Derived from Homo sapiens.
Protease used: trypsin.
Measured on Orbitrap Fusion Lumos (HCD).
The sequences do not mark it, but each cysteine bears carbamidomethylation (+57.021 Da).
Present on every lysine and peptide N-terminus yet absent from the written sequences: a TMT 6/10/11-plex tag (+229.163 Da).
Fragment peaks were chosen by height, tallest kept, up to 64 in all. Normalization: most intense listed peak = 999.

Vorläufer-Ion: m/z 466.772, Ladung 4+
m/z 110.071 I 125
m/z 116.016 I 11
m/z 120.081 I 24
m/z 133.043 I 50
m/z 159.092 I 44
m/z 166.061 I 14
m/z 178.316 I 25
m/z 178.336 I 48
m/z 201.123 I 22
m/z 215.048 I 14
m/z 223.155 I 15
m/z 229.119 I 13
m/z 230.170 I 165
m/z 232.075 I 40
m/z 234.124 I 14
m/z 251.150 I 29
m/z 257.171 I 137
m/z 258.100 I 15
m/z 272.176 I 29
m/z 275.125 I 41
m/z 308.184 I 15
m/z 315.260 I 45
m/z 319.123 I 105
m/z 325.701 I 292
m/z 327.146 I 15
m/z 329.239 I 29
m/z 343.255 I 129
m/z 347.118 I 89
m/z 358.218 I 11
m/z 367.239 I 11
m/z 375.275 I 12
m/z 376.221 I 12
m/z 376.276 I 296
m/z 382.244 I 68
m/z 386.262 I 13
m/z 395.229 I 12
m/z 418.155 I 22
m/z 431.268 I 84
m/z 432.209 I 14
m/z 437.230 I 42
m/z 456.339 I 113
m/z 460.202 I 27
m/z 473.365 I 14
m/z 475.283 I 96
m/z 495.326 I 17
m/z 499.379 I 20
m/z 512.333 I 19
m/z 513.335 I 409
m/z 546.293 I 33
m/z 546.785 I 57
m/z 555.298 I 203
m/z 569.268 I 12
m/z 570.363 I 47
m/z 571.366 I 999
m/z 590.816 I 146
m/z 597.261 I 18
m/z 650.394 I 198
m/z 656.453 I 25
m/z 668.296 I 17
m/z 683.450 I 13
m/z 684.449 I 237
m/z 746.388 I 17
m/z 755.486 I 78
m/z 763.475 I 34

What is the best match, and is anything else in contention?
1. LLDIACWIHHK | almost certain, 99%

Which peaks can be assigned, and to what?
110.071 [imm H] | 133.043 [imm C(cam)] | 159.092 [imm W] | 201.123 [int. LD-CO] | 223.155 [int. IH-CO] | 229.119 [int. LD] | 230.170 [whole tag] | 232.075 [int. AC] | 251.150 [int. IH] | 257.171 [y2++] | 275.125 [int. HH] | 315.260 [a1+] | 319.123 [int. CW-CO] | 325.701 [y3++] | 343.255 [b1+] | 347.118 [int. CW] | 376.276 [y1+] | 382.244 [y4++] | 418.155 [int. ACW] | 437.230 [int. WIH] | 456.339 [b2+] | 460.202 [int. CWI] | 475.283 [y5++] | 495.326 [y2-H2O+] | 513.335 [y2+] | 546.785 [y6-NH3++] | 555.298 [y6++] | 571.366 [b3+] | 590.816 [y7++] | 597.261 [int. CWIH] | 650.394 [y3+] | 656.453 [a4+] | 684.449 [b4+] | 755.486 [b5+] | 763.475 [y4+]

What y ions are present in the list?
y1, y2, y3, y4, y5, y6 and y7.

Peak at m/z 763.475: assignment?
For m/z 763.475, the assignment is y4+: the last 4 residues (IHHK), charge 1+.

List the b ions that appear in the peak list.
b1, b2, b3, b4 and b5.

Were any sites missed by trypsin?
Zero missed sites.